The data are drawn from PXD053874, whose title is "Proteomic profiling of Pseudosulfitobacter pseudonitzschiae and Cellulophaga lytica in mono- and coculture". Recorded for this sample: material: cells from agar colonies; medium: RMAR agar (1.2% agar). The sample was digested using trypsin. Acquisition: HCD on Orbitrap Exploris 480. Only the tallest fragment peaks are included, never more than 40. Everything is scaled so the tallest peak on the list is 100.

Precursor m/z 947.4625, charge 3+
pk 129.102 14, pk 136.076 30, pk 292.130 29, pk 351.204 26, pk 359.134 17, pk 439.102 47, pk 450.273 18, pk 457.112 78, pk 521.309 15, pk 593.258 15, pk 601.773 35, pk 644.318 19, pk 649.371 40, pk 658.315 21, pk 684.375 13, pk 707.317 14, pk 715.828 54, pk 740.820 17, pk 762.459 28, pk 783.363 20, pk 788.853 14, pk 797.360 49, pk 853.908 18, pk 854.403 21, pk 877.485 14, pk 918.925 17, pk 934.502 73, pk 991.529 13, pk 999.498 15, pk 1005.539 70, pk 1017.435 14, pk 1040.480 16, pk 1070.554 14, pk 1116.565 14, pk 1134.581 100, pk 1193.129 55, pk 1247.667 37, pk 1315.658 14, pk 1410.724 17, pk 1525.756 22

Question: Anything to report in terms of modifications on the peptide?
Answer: No modification to report.

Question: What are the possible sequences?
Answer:
1. YQMHSNKQNAIDYIEAGDIGAAVGFK - 0.99

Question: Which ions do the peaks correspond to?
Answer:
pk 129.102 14 y1-H2O, pk 136.076 30 Imm-Y, pk 292.130 29 b2, pk 351.204 26 y3, pk 359.134 17 n/a, pk 439.102 47 n/a, pk 450.273 18 y4, pk 457.112 78 n/a, pk 521.309 15 y5, pk 593.258 15 b10-NH3(2+), pk 601.773 35 b10(2+), pk 644.318 19 n/a, pk 649.371 40 y7, pk 658.315 21 b11(2+), pk 684.375 13 n/a, pk 707.317 14 b12-NH3(2+), pk 715.828 54 b12(2+), pk 740.820 17 n/a, pk 762.459 28 y8, pk 783.363 20 n/a, pk 788.853 14 b13-NH3(2+), pk 797.360 49 b13(2+), pk 853.908 18 b14(2+), pk 854.403 21 b14(2+) M+1, pk 877.485 14 y9, pk 918.925 17 n/a, pk 934.502 73 y10, pk 991.529 13 n/a, pk 999.498 15 n/a, pk 1005.539 70 y11, pk 1017.435 14 n/a, pk 1040.480 16 n/a, pk 1070.554 14 n/a, pk 1116.565 14 y12-H2O, pk 1134.581 100 y12, pk 1193.129 55 n/a, pk 1247.667 37 y13, pk 1315.658 14 n/a, pk 1410.724 17 y14, pk 1525.756 22 y15

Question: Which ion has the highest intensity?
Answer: The ion at m/z 1134.581 is y12, corresponding to the last 12 residues (EAGDIGAAVGFK), charge 1+.

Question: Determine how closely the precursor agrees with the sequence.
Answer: Error +2.0 ppm vs. calculated m/z 947.4606.

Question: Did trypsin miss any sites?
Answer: Uncut after K7; total 1.